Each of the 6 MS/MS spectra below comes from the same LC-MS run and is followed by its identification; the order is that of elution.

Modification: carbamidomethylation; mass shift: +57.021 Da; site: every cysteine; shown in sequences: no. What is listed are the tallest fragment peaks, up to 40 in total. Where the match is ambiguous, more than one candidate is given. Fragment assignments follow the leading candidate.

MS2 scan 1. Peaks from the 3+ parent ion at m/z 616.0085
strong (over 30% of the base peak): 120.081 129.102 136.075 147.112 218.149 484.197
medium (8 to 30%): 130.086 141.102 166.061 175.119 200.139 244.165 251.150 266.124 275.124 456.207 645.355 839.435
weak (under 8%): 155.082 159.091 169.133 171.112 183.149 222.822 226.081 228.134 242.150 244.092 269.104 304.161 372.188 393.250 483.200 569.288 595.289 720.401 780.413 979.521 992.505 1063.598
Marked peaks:
y1 +K: 147.11
y2 +A: 218.15
y6: 645.36
y8 +GH: 839.44
b7: 780.41
b10 +LLG: 1063.60
y1-H2O: 129.10
y1-NH3: 130.09
y2-H2O: 200.14
int(GHA): 266.12
Possible sequences:
* KLMHQAALLGHALQDAK isolated at M+1 | fairly high, 90%
Chemical formula: C81H137N25O22S; Monoisotopic mass: 1844.0091 Da; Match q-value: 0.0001

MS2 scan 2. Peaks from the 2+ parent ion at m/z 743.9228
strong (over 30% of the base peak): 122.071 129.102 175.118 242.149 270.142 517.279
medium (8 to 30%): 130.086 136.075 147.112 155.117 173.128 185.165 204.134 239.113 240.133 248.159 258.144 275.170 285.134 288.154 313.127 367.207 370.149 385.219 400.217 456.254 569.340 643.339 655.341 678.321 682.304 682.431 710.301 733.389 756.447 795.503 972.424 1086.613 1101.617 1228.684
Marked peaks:
y1 +K: 147.11
y2 +T: 248.16
y3 +H: 385.22
y4 +A: 456.25
y5 +L: 569.34
y6 +L: 682.43
y7 +L: 795.50
y9 +YQ: 1086.61
y11 +AA: 1228.68
b2 +KE: 258.14
b4 +AA: 400.22
b10: 1101.62
y1-H2O: 129.10
y1-NH3: 130.09
y3-H2O: 367.21
b2-H2O: 240.13
Imm-Y: 136.08
Possible sequences:
* KEAAYQLLLAHTK isolated at M+1 | high, 99%
Chemical formula: C68H112N18O19; Monoisotopic mass: 1484.8351 Da; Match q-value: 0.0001

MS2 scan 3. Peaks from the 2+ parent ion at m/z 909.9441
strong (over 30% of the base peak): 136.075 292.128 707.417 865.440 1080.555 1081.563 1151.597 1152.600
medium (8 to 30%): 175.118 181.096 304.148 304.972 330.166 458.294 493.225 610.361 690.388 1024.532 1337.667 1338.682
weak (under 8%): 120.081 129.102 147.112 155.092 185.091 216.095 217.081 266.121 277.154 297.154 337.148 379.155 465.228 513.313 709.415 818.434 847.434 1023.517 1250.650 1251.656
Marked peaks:
y1 +R: 175.12
y4 +PLQ: 513.31
y5 +P: 610.36
y6 +P: 707.42
y10: 1080.56
y11 +A: 1151.60
y12 +V: 1250.65
y6-NH3: 690.39
Imm-Y: 136.08
y10 isotope: 1081.56
y11 isotope: 1152.60
y12 isotope: 1251.66
Possible sequences:
* GMYQSVAGGMQPPPLQR isolated at M+2 | fairly high, 90%
Chemical formula: C78H125N23O23S2; Monoisotopic mass: 1815.8760 Da; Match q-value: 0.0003

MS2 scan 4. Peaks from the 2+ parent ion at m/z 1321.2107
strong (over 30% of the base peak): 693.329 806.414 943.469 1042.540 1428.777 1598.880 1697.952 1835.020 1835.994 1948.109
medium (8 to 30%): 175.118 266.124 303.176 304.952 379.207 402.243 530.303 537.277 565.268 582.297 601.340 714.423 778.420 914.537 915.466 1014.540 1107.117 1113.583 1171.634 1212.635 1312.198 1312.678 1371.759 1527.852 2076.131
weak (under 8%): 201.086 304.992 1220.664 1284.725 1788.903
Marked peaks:
y1 +R: 175.12
y2 +Q: 303.18
y3 +V: 402.24
y4 +Q: 530.30
y5 +A: 601.34
y6 +L: 714.42
y8 +SI: 914.54
y10 +QE: 1171.63
y11 +L: 1284.73
y12 +S: 1371.76
y13 +G: 1428.78
y14 +V: 1527.85
y15 +A: 1598.88
y16 +V: 1697.95
y17 +H: 1835.02
y18 +L: 1948.11
y19 +Q: 2076.13
y20^2+ +H: 1107.12
y22^2+ +VQ: 1220.66
b2 +AE: 201.09
b5 +VQH: 565.27
b6 +Q: 693.33
b7 +L: 806.41
b8 +H: 943.47
b9 +V: 1042.54
b10 +A: 1113.58
b11 +V: 1212.64
a5: 537.28
a7: 778.42
a9: 1014.54
precursor-NH3^2+: 1312.20
int(QH): 266.12
int(HQL): 379.21
Possible sequences:
* AEVQHQLHVAVGSLQESILAQVQR isolated at M+1 | high, 99%
Chemical formula: C114H190N36O36; Monoisotopic mass: 2639.4143 Da; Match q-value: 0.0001

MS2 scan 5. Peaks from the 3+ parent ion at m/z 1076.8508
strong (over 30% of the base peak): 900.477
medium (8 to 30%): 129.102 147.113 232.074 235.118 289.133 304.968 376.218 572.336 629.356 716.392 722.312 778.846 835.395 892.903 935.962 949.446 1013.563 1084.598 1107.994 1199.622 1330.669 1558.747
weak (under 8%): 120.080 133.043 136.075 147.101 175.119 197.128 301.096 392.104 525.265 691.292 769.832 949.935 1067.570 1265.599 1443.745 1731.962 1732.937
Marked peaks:
y1 +K: 147.11
y3 +TQ: 376.22
y5 +PV: 572.34
y6 +G: 629.36
y7 +S: 716.39
y9 +PS: 900.48
y10 +L: 1013.56
y11 +A: 1084.60
y12 +D: 1199.62
y13 +M: 1330.67
y14 +L: 1443.75
b2 +AC: 232.07
b3 +C: 392.10
b13^2+: 722.31
b14^2+ +L: 778.85
b15^2+ +L: 835.40
b16^2+ +D: 892.90
b17^2+ +L: 949.45
b20^2+ +MDA: 1107.99
y1-H2O: 129.10
y11-NH3: 1067.57
int(PV): 197.13
int(CK): 289.13
int(PSSGPV): 525.27
Imm-C(cam): 133.04
Possible sequences:
* ACCKPGSHSQQTTLLDLMDALPSSGPVTQK isolated at M+1 | high, 99%
Chemical formula: C134H223N39O47S3; Monoisotopic mass: 3226.5421 Da; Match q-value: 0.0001

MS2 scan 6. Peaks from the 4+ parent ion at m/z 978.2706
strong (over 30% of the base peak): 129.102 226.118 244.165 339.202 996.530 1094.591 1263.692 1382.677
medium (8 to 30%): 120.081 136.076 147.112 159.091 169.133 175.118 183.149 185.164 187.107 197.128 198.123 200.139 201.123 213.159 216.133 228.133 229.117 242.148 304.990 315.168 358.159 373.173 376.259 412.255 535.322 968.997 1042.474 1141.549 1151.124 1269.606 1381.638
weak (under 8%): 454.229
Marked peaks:
y1 +K: 147.11
y2 +P: 244.17
y4 +PA: 412.26
y19^2+: 996.53
y21^2+ +PV: 1094.59
y22^2+ +L: 1151.12
y24^2+ +PQ: 1263.69
b2 +EV: 229.12
b10: 1042.47
b11 +V: 1141.55
b12 +Q: 1269.61
b13 +L: 1382.68
y1-H2O: 129.10
a2: 201.12
int(PV-CO): 169.13
int(VS): 187.11
int(PV): 197.13
int(PQ-CO): 198.12
int(VQ-CO): 200.14
int(SK): 216.13
int(PQ): 226.12
int(VQ): 228.13
int(QL): 242.15
int(QLP): 339.20
int(PNLE): 454.23
int(PQLPV): 535.32
Possible sequences:
* EVSKPSPAMDVQLPQLPVPNLEVPARPSVMTSTPAPK isolated at M+2 | fairly high, 90%
Chemical formula: C173H287N45O53S2; Monoisotopic mass: 3907.0587 Da; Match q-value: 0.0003

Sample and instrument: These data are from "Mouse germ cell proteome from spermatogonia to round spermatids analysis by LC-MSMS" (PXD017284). Sample: Mus musculus. Sample conditions: material: male germ cells; fraction: fraction 5. Digested with trypsin. Which instrument and fragmentation? Q Exactive HF and HCD.